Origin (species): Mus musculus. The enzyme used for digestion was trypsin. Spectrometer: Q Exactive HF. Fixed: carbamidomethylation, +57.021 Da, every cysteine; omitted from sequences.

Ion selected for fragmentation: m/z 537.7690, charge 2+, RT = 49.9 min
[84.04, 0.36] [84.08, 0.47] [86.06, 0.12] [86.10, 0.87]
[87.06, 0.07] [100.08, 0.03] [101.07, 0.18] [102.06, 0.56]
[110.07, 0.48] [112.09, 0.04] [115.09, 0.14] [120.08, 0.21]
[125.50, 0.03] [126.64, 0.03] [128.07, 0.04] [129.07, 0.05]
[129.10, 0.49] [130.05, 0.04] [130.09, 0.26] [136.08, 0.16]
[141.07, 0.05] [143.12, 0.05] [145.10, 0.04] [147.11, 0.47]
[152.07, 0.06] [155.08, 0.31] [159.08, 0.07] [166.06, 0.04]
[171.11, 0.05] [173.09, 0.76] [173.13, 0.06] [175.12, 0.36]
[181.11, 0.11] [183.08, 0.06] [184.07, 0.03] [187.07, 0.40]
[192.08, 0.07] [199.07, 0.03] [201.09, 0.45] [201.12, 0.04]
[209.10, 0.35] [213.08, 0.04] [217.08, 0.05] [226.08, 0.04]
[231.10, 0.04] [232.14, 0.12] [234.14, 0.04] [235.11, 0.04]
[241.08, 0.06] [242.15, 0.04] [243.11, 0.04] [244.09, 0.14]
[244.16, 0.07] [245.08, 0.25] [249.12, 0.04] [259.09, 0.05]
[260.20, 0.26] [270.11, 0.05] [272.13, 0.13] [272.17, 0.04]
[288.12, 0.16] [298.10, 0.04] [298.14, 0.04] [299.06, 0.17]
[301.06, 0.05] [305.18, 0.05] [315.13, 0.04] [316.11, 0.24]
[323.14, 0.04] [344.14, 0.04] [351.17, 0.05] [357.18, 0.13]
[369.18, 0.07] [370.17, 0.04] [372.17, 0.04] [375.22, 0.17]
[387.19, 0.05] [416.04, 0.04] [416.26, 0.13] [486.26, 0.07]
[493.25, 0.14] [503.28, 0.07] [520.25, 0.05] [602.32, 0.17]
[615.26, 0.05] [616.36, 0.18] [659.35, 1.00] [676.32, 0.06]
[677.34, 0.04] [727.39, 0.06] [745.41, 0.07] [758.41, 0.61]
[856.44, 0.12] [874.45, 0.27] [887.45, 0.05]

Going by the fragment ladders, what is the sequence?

The precursor appears at m/z 537.7690 with charge 2+; its neutral mass is 1073.523 Da.

Beginning at water plus a proton (19.018), read the y ions from the C-terminus:
y1 147.11: +128.09 = K
y2 260.20: +113.09 = L/I
y3 375.22: +115.02 = D
y4 503.28: +128.06 = Q
y5 616.36: +113.08 = L/I
y6 745.41: +129.05 = E
y7 874.45: +129.04 = E
Last y -> MH+ (whole peptide): 200.08 = possibly A + E (order not shown)

Result: [200.08]EELQDLK, incomplete where a mass is shown. L = Leu or Ile.

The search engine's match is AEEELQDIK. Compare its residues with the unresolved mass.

The gap of 200.08 is AE, calculated 200.080.
Peptide mass: 1073.524 Da (calculated).

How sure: 0.99
Marked peaks: imm. E-18 (84.04), imm. K-17 (84.08), imm. L/I (86.10), imm. Q (101.07), imm. E (102.06), y1-18 (129.10), y1-17 (130.09), y1 (147.11), a2 (173.09), b2-18 (183.08), b2 (201.09), y2 (260.20), LQD internal (357.18), y3 (375.22), y4-17 (486.26), y8-18^2 (493.25), y4 (503.28), y5 (616.36), y6-18 (727.39), y6 (745.41), y7-18 (856.44), y7 (874.45)